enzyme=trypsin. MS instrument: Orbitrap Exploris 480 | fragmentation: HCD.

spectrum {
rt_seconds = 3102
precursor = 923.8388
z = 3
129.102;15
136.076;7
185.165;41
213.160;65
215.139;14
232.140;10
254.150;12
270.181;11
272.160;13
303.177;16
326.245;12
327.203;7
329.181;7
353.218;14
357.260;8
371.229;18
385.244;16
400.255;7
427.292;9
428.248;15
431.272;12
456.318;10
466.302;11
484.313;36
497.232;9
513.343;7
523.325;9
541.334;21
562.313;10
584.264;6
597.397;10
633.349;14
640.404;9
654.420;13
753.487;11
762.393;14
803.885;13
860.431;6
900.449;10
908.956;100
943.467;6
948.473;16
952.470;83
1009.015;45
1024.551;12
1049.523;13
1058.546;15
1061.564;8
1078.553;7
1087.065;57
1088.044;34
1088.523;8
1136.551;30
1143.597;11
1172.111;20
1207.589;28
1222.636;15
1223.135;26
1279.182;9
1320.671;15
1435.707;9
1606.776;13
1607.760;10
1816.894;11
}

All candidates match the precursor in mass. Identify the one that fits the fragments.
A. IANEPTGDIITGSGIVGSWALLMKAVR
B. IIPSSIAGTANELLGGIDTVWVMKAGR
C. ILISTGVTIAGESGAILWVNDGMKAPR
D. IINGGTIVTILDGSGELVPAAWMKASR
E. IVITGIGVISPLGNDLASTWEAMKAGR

Result: E, IVITGIGVISPLGNDLASTWEAMKAGR. b and y ion matches: 1 for A, 4 for B, 2 for C, 0 for D and 32 for E.

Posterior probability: 99%
Matched peaks: 232.140 (y2), 303.177 (y3), 431.272 (y4), 562.313 (y5), 633.349 (y6), 762.393 (y7), 948.473 (y8), 1049.523 (y9), 1136.551 (y10), 1207.589 (y11), 1320.671 (y12), 1435.707 (y13), 1606.776 (y15), 803.885 (y15^2), 860.431 (y16^2), 1816.894 (y17), 908.956 (y17^2), 952.470 (y18^2), 1009.015 (y19^2), 1058.546 (y20^2), 1087.065 (y21^2), 1143.597 (y22^2), 1172.111 (y23^2), 1222.636 (y24^2), 1279.182 (y25^2), 213.160 (b2), 326.245 (b3), 427.292 (b4), 484.313 (b5), 597.397 (b6), 654.420 (b7), 753.487 (b8), 900.449 (y17-17^2), 943.467 (y18-18^2), 1078.553 (y21-17^2), 466.302 (b5-18), 185.165 (a2), 456.318 (a5), 215.139 (int. IT), 254.150 (int. ITG-18), 270.181 (int. IGV), 272.160 (int. ITG), 327.203 (int. GIGV), 329.181 (int. TGIG), 371.229 (int. VITG), 385.244 (int. ITGI), 497.232 (int. PLGND), 1223.135 (y24^2 M+1)